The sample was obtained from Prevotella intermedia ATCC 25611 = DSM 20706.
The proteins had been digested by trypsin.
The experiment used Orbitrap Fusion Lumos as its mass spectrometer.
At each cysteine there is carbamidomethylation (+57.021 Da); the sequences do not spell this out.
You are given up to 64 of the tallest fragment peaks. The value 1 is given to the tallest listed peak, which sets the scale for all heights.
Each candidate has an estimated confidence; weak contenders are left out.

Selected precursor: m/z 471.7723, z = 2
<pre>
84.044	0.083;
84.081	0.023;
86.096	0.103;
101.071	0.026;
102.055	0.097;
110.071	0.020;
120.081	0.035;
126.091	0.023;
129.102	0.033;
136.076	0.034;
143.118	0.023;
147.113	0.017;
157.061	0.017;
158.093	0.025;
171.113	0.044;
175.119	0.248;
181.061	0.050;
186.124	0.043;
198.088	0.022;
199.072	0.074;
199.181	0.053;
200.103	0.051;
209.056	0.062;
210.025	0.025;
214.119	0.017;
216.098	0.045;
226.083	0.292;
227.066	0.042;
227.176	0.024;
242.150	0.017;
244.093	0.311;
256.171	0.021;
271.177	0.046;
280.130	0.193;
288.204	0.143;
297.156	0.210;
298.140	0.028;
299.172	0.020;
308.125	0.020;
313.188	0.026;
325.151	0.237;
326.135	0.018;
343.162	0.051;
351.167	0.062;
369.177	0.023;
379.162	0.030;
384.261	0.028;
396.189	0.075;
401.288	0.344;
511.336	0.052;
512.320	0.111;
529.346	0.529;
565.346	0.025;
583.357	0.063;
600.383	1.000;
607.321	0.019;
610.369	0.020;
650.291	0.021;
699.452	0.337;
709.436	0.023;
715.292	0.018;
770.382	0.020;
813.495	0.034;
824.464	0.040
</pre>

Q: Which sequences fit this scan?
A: ENVAQLLR
Reliability: 0.99
Other candidates: none in contention

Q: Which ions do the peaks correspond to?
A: y_1 = 175.119 | y_2 = 288.204 | y_3 = 401.288 | y_4 = 529.346 | y_5 = 600.383 | y_6 = 699.452 | y_7 = 813.495 | b_2 = 244.093 | b_3 = 343.162 | y_1-17 = 158.093 | y_2-17 = 271.177 | y_3-17 = 384.261 | y_4-18 = 511.336 | y_4-17 = 512.320 | y_5-17 = 583.357 | b_2-18 = 226.083 | b_2-17 = 227.066 | b_3-18 = 325.151 | b_3-17 = 326.135 | b_4-18 = 396.189 | a_1 = 102.055 | a_2 = 216.098 | int(VA-28) = 143.118 | int(VA) = 171.113 | int(NV-28) = 186.124 | int(LL-28) = 199.181 | int(AQ) = 200.103 | int(NV) = 214.119 | int(LL) = 227.176 | int(QL) = 242.150 | int(VAQ) = 299.172 | int(AQL) = 313.188 | imm. E-18 = 84.044 | imm. L/I = 86.096 | imm. Q = 101.071

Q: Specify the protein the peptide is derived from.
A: Peptidase M6 (CUB97_03000, A0A2M8M7Z6), residues 229 to 236; it is shared, with other genes numbering 13.

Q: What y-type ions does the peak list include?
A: y1, y2, y3, y4, y5, y6 and y7.